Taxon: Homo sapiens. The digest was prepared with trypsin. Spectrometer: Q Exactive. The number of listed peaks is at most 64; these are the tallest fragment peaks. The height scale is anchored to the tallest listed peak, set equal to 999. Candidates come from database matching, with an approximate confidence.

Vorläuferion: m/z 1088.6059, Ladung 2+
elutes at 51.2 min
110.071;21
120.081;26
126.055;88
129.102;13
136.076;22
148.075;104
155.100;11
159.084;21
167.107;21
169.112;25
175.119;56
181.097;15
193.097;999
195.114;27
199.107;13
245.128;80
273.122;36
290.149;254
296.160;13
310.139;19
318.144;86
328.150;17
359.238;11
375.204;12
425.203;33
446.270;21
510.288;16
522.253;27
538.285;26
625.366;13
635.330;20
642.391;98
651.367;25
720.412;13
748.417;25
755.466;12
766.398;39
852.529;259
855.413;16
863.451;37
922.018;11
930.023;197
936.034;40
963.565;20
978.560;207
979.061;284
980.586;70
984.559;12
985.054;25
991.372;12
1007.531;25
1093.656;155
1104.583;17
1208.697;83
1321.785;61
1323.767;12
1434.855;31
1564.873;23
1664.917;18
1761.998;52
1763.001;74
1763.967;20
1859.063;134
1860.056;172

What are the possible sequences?
[+57.0215]-YPPPTELLDLQPLPVSALR
Match probability: 0.85
Other contenders: something unlisted (confidence 0.15)

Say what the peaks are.
136.076 [imm Y]; 175.119 [y(1)]; 181.097 [internal-PT-H2O]; 193.097 [a(1)]; 195.114 [internal-PP]; 199.107 [internal-PT]; 290.149 [a(2)]; 296.160 [internal-PPT]; 310.139 [internal-PTE-H2O]; 318.144 [b(2)]; 328.150 [internal-PTE]; 359.238 [y(3)]; 425.203 [internal-PPTE]; 446.270 [y(4)]; 522.253 [internal-PPPTE]; 538.285 [internal-PPTEL]; 625.366 [y(6)-NH3]; 642.391 [y(6)]; 651.367 [internal-PPTELL]; 755.466 [y(7)]; 852.529 [y(8)]; 855.413 [b(7)]; 930.023 [y(17) 2+]; 963.565 [y(9)-NH3]; 978.560 [y(18) 2+]; 979.061 [y(18) 2+ isotope]; 980.586 [y(9)]; 1093.656 [y(10)]; 1208.697 [y(11)]; 1321.785 [y(12)]; 1434.855 [y(13)]; 1761.998 [y(16)]; 1763.001 [y(16) isotope]; 1859.063 [y(17)]; 1860.056 [y(17) isotope]

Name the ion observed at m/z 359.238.
The annotation at m/z 359.238 is y(3), which stands for the last 3 residues (ALR), charge 1+.

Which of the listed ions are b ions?
b2 and b7.

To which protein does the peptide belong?
U5 small nuclear ribonucleoprotein 200 kDa helicase (SNRNP200, O75643), residues 1295 to 1313.